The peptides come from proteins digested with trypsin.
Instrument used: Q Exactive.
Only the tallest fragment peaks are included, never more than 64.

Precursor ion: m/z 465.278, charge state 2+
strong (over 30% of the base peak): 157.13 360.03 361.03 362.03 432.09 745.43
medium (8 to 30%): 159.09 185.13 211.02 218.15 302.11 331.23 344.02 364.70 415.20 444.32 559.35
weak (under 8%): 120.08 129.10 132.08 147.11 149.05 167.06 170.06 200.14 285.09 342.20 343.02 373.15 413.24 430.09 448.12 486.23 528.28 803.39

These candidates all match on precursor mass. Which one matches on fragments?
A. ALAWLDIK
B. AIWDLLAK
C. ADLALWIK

(B)
Matched fragment ions of the b and y series: 3 for A, 8 for B and 1 for C.

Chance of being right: 99%
Peak annotations: 157.13 a2; 745.43 y6; 415.20 int IWD; 302.11 int WD; 159.09 imm W; 559.35 y5; 444.32 y4; 185.13 b2; 218.15 y2; 364.70 y6-NH3++; 331.23 y3; 413.24 int DLLA; 129.10 y1-H2O; 342.20 int DLL; 147.11 y1; 486.23 b4; 200.14 y2-H2O